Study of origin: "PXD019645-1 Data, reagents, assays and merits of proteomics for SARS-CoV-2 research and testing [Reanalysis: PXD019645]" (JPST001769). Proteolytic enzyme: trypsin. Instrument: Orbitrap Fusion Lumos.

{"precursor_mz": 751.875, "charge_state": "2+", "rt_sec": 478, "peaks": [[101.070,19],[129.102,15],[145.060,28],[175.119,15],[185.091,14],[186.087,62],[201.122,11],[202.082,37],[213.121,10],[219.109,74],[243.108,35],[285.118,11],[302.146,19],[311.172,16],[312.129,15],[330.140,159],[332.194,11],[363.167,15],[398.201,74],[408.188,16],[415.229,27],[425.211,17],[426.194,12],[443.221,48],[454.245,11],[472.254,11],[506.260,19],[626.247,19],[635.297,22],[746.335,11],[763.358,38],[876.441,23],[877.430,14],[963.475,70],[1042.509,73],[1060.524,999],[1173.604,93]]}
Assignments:
- 175.12: y1
- 506.26: y4
- 635.30: y5
- 763.36: y6
- 876.44: y7
- 963.48: y8
- 1060.52: y9
- 1173.60: y10
- 145.06: b2
- 202.08: b3
- 330.14: b4
- 443.22: b5
- 746.34: y6-NH3
- 1042.51: y9-H2O
- 312.13: b4-H2O
- 425.21: b5-H2O
- 426.19: b5-NH3
- 302.15: a4
- 415.23: a5
- 185.09: int. PS
- 186.09: int. GQ
- 201.12: int. SL
- 243.11: int. GGQ
- 101.07: Q immonium
Matches:
- SGGQLPSLQEETTR: firm, 99%
Elemental formula: C61H103N19O25 | Share of listed intensity explained: 86% | Cleavages seen: 10 of 13 | Order not fixed by the main ion series: S1-G2, E11-T13